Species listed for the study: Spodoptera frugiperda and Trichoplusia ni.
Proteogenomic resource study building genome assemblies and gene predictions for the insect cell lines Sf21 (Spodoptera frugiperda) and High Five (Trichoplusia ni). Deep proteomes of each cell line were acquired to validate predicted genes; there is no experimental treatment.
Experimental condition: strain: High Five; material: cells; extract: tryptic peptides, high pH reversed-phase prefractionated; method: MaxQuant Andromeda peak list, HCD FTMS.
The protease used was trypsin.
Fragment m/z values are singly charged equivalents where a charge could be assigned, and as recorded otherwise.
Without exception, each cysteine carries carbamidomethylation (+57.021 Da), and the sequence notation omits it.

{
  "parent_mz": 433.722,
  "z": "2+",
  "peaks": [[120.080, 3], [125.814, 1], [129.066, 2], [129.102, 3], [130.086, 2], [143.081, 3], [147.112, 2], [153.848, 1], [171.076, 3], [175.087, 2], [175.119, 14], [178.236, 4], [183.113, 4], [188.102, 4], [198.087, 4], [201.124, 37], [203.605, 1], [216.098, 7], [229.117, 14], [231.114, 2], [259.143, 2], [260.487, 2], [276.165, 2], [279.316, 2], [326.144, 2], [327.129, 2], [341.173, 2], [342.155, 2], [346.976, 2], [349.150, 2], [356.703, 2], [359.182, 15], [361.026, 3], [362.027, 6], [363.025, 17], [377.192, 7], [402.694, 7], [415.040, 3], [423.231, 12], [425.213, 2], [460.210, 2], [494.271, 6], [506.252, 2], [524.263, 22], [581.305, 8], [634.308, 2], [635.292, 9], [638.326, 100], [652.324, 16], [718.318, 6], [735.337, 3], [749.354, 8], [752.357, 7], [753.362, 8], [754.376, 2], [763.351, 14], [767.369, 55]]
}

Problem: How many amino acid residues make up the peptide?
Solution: Number of residues: 8.

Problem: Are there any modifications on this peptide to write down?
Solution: Nope.

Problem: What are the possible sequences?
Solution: {"VEGSAFTR": "very strong"}

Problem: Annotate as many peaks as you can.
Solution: y1 (175.119), y2 (276.165), y3 (423.231), y4 (494.271), y5 (581.305), y6 (638.326), y7 (767.369), b2 (229.117), y2-NH3 (259.143), y7-H2O (749.354), a2 (201.124), precursor-NH3++ (425.213), internal-GSA-H2O (198.087), internal-GSA (216.098), imm(F) (120.080)

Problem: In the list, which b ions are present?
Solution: b2.

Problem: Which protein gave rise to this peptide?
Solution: Outer mitochondrial transmembrane helix translocase isoform X1 (LOC118271774, A0A9R0EU02, Spodoptera frugiperda), residues 3 to 10; it is shared, with other genes numbering 2.

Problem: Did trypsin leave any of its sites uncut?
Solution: No.

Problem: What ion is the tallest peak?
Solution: The ion y6 accounts for m/z 638.326: the last 6 residues (GSAFTR), charge 1+.